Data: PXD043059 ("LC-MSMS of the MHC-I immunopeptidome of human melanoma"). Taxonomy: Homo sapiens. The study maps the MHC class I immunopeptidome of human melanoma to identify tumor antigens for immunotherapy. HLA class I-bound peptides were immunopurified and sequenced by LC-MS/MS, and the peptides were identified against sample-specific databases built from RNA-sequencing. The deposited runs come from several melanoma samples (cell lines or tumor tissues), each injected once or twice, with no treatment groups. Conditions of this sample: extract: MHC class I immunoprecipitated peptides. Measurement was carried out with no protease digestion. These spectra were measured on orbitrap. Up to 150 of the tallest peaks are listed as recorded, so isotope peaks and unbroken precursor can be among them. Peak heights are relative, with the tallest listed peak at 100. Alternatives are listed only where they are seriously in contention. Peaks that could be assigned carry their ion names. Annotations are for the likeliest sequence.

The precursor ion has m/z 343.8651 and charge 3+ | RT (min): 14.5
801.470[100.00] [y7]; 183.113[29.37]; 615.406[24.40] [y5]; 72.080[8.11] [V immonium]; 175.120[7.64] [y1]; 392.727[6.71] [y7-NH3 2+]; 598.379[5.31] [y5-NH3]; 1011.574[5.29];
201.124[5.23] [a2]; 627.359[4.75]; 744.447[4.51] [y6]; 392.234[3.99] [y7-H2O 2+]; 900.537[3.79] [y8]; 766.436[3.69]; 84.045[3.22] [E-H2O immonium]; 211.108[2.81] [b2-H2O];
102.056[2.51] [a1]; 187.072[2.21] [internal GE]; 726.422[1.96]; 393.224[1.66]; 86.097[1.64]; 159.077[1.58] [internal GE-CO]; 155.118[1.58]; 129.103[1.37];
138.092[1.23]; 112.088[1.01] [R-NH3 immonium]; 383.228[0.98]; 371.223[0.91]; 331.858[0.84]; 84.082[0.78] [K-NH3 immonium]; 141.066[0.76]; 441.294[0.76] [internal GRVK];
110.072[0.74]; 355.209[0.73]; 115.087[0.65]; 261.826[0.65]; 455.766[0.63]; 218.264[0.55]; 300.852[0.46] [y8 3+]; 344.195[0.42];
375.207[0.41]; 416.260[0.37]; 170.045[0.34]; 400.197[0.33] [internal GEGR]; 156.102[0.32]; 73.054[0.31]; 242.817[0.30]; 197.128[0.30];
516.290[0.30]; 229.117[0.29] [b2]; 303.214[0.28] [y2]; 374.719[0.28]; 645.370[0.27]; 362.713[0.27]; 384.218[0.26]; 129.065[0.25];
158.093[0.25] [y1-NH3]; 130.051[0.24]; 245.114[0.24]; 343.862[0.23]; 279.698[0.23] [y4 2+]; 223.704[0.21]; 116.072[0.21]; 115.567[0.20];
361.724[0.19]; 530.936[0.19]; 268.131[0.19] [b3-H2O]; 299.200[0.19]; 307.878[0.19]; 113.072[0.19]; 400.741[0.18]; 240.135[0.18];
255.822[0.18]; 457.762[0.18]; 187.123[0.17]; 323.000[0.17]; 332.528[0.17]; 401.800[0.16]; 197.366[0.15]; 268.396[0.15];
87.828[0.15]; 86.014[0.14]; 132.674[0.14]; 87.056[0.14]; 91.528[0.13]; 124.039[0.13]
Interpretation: EVGEGRVKR (prob. 99%)
Modifications: none | Intensity explained: 73% | Cleavages seen: 7 of 8 | Observed mass: 1028.573 Da | Residues the ladder does not order: R6-V7